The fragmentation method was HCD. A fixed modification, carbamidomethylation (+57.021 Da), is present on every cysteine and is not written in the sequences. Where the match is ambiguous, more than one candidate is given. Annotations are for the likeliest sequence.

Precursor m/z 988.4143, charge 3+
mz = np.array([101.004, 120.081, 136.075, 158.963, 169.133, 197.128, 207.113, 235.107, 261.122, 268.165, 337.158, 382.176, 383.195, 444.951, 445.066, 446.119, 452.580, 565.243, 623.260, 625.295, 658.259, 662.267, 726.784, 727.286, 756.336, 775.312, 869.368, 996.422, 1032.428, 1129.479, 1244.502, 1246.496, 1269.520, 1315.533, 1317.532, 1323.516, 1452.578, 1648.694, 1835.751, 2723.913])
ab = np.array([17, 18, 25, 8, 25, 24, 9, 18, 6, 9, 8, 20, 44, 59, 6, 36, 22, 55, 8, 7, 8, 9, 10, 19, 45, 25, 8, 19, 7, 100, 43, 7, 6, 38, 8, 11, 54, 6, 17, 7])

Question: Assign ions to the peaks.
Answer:
625.295 y5
869.368 y7
1032.428 y8
1129.479 y9
565.243 y9^2
1244.502 y10
1315.533 y11
756.336 y13^2
235.107 b2
382.176 b3
996.422 b8
1323.516 b11
662.267 b11^2
1452.578 b12
726.784 b12^2
775.312 b13^2
1648.694 b14
261.122 y4-NH3^2
207.113 a2
169.133 int. PV-CO
197.128 int. PV
268.165 int. PVA
383.195 int. PVAD
120.081 immonium F
136.075 immonium Y

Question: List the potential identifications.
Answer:
1) AYFAQYHDPDDEPVADPYDQ(+0.98)SFESR (99%)

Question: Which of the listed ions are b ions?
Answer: b2, b3, b8, b11, b12, b13 and b14.

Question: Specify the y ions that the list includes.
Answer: y5, y7, y8, y9, y10, y11 and y13.